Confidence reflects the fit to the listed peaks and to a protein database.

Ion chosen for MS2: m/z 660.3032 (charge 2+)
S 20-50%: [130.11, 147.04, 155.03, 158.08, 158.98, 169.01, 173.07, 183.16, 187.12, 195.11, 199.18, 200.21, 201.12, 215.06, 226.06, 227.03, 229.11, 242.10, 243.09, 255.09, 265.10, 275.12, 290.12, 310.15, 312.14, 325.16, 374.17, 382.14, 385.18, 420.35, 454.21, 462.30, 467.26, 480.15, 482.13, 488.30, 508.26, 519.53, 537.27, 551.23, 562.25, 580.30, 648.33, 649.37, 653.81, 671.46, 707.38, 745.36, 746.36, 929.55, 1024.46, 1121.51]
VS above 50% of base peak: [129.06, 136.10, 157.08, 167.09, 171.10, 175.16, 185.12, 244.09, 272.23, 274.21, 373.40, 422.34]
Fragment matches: imm Y 136.10; y1-H2O 157.08; y1 175.16; a2 265.10; y5++ or y6-H3PO4++ 325.16; y3 385.18; y7++ 422.34; y4-H3PO4 454.21; y5-H3PO4 551.23; y6-H3PO4 648.33; b6 671.46; y7-H3PO4 745.36; y6 746.36; y9-H3PO4 929.55
Possible peptides:
  EYPSPPPS(ph)PLR (99%)
Modifications: phosphorylation on S8
Precursor mass error: -3.0 ppm
Intensity explained: 27%
Cleavages seen: 5 of 10
Measured neutral mass: 1318.592 Da
Order not fixed by the main ion series: E1-S4, P7-S8, P9-L10

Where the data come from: The sample derives from Mus musculus. The mass spectrometer was Orbitrap Fusion Lumos. The fragment scans are low resolution (about ±0.5 m/z).